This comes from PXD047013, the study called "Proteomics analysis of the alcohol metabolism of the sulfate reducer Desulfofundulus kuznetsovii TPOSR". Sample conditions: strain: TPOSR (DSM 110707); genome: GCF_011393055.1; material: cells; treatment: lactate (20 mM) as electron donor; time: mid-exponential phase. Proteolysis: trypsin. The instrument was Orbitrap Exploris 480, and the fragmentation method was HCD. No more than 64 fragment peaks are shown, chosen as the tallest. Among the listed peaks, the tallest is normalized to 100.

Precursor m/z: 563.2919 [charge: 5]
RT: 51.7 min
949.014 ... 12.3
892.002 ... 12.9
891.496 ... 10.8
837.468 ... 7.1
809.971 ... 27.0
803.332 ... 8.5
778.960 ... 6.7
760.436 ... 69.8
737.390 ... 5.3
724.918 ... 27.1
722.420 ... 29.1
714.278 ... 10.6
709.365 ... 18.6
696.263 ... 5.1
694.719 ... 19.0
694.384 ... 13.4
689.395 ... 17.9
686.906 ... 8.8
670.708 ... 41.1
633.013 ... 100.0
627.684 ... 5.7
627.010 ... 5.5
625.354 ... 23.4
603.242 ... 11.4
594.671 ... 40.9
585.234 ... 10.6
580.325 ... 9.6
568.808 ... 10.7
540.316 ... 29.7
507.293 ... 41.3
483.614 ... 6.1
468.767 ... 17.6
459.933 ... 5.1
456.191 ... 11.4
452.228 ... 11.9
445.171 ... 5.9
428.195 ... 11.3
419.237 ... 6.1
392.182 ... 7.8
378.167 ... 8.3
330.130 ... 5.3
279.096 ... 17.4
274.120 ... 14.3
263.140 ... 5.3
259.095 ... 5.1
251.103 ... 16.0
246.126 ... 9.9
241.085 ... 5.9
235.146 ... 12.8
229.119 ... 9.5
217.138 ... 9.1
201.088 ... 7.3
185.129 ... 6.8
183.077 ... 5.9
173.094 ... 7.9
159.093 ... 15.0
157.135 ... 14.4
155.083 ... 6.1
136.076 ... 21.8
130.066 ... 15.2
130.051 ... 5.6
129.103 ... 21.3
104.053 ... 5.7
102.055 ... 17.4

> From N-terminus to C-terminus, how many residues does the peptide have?
25 residues long.

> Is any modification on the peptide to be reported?
No reportable modification.

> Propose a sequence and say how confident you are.
EASWEEALDYVAAKLAEVKEKYGGR - very strong

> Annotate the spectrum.
633.01 y17³⁺ | 760.44 y14²⁺ | 507.29 y14³⁺ | 670.71 y18³⁺ | 594.67 y16³⁺ | 540.32 y15³⁺ | 724.92 y13²⁺ | 809.97 y15²⁺ | 625.35 y11²⁺ | 136.08 imm(Y) | 694.72 y19³⁺ 13C | 709.37 y6 | 689.40 y12²⁺ | 468.77 y8²⁺ | 279.10 internal-DY | 102.06 a1 | 251.10 internal-DY-CO | 159.09 imm(W) | 157.14 internal-AL-CO | 274.12 internal-SW | 694.38 y19³⁺ | 892.00 y16²⁺ 13C | 235.15 internal-YV-CO | 949.01 y17²⁺ | 452.23 y4 | 603.24 b5 | 456.19 b4-H2O | 891.50 y16²⁺ | 568.81 y10²⁺ | 714.28 b6-H2O | 585.23 b5-H2O | 246.13 internal-SW-CO | 580.33 y5 | 229.12 internal-LD | 803.33 b7 | 378.17 internal-DYV | 173.09 a2 | 392.18 internal-LDY | 201.09 b2 | 837.47 y7 | 185.13 internal-AL | 483.61 y13³⁺ | 419.24 y7²⁺ | 241.09 internal-EE-H2O | 183.08 b2-H2O | 445.17 internal-WEE | 263.14 internal-YV | 330.13 internal-EEA | 459.93 y12³⁺ | 259.10 internal-EE

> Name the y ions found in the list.
y4, y5, y6, y7, y8, y10, y11, y12, y13, y14, y15, y16, y17, y18 and y19.

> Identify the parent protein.
Thiosulfate reductase / polysulfide reductase chain A (SAMN02745219_00144, A0A1M6AHT1, Desulfofundulus thermosubterraneus), residues 76 to 100.

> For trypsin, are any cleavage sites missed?
3 found, after K14, K19 and K21.

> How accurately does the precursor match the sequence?
The calculated m/z is 563.2889, so the error is +5.4 ppm.